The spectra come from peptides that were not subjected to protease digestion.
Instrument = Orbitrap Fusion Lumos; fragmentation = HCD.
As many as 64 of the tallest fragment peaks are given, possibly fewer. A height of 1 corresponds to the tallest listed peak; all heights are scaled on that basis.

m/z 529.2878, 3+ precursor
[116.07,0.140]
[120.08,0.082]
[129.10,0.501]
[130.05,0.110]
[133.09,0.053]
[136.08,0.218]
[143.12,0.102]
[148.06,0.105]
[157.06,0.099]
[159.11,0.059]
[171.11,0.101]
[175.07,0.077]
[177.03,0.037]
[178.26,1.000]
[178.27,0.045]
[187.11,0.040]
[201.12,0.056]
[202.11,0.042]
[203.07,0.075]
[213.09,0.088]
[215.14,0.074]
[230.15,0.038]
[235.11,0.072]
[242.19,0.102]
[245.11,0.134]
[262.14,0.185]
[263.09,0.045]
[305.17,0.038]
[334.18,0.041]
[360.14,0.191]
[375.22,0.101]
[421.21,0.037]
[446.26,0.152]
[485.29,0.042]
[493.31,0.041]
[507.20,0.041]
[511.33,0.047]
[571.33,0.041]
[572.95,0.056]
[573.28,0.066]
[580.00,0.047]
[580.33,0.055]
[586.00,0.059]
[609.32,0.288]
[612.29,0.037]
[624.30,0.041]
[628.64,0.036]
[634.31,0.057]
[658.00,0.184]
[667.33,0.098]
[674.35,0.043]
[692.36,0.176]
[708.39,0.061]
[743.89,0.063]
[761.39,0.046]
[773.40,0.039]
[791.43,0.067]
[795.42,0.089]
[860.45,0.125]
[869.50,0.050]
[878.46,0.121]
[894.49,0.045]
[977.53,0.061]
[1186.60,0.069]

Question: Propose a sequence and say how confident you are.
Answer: VATKYEVSVYALKD
P(correct): 99%

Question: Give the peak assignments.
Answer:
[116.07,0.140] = unknown
[120.08,0.082] = unknown
[129.10,0.501] = unknown
[130.05,0.110] = unknown
[133.09,0.053] = unknown
[136.08,0.218] = immonium Y
[143.12,0.102] = a2
[148.06,0.105] = unknown
[157.06,0.099] = unknown
[159.11,0.059] = unknown
[171.11,0.101] = b2
[175.07,0.077] = unknown
[177.03,0.037] = unknown
[178.26,1.000] = unknown
[178.27,0.045] = unknown
[187.11,0.040] = unknown
[201.12,0.056] = unknown
[202.11,0.042] = unknown
[203.07,0.075] = unknown
[213.09,0.088] = unknown
[215.14,0.074] = unknown
[230.15,0.038] = unknown
[235.11,0.072] = unknown
[242.19,0.102] = unknown
[245.11,0.134] = y2-NH3
[262.14,0.185] = y2
[263.09,0.045] = unknown
[305.17,0.038] = y5 2+
[334.18,0.041] = VYA internal
[360.14,0.191] = unknown
[375.22,0.101] = y3
[421.21,0.037] = KYE internal
[446.26,0.152] = y4
[485.29,0.042] = unknown
[493.31,0.041] = unknown
[507.20,0.041] = unknown
[511.33,0.047] = unknown
[571.33,0.041] = unknown
[572.95,0.056] = unknown
[573.28,0.066] = unknown
[580.00,0.047] = unknown
[580.33,0.055] = unknown
[586.00,0.059] = unknown
[609.32,0.288] = y5
[612.29,0.037] = unknown
[624.30,0.041] = unknown
[628.64,0.036] = unknown
[634.31,0.057] = unknown
[658.00,0.184] = unknown
[667.33,0.098] = unknown
[674.35,0.043] = b6-H2O
[692.36,0.176] = b6
[708.39,0.061] = y6
[743.89,0.063] = y13 2+
[761.39,0.046] = unknown
[773.40,0.039] = unknown
[791.43,0.067] = b7
[795.42,0.089] = y7
[860.45,0.125] = b8-H2O
[869.50,0.050] = unknown
[878.46,0.121] = b8
[894.49,0.045] = y8
[977.53,0.061] = b9
[1186.60,0.069] = y10

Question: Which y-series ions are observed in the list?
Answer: y2, y3, y4, y5, y6, y7, y8, y10 and y13.

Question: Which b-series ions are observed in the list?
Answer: b2, b6, b7, b8 and b9.